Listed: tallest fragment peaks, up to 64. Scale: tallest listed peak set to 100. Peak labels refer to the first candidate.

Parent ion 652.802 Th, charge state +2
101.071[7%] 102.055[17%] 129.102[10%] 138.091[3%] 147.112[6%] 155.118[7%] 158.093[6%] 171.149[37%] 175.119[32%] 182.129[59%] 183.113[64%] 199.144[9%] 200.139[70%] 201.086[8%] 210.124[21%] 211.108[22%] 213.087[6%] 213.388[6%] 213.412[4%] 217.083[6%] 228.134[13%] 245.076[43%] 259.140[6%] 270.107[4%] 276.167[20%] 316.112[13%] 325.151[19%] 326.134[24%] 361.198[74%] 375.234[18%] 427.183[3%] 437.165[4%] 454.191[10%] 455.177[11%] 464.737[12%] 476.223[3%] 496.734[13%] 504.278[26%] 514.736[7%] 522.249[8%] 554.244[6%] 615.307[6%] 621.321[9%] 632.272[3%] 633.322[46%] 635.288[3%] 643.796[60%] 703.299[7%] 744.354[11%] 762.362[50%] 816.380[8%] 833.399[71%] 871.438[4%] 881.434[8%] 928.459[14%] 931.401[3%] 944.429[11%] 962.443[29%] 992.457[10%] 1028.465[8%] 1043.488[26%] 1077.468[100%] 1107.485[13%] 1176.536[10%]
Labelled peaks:
* 175.119 = y1
* 276.167 = y2
* 375.234 = y3
* 504.278 = y4
* 633.322 = y5
* 762.362 = y6
* 833.399 = y7
* 962.443 = y8
* 1077.468 = y9
* 1176.536 = y10
* 228.134 = b2
* 158.093 = y1-NH3
* 259.140 = y2-NH3
* 615.307 = y5-H2O
* 744.354 = y6-H2O
* 816.380 = y7-NH3
* 944.429 = y8-H2O
* 210.124 = b2-H2O
* 211.108 = b2-NH3
* 325.151 = b3-H2O
* 326.134 = b3-NH3
* 454.191 = b4-H2O
* 455.177 = b4-NH3
* 101.071 = a1
* 200.139 = a2
* 643.796 = precursor-H2O^2+
* 201.086 = int EA
* 217.083 = int DE-CO
* 245.076 = int DE
* 316.112 = int DEA
* 102.055 = imm. E
Peptide: QVDEAEEEVTR
ID confidence: high
Competing matches: none
Chemical formula: C52H85N15O24
Calculated monoisotopic mass: 1303.5892 Da
Backbone bonds with an ion: 10 of 10
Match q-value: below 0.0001
Source protein: Myosin motor domain-containing protein (DPMN_026642, A0A9D4RDQ0)
Protein positions: 1778-1788
Measured neutral mass: 1303.589 Da
Residues the ladder does not order: none

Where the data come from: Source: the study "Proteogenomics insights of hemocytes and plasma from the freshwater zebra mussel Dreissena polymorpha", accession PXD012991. The sample under study is from Dreissena polymorpha. Proteolysis: trypsin. What were the spectra measured on? Q Exactive.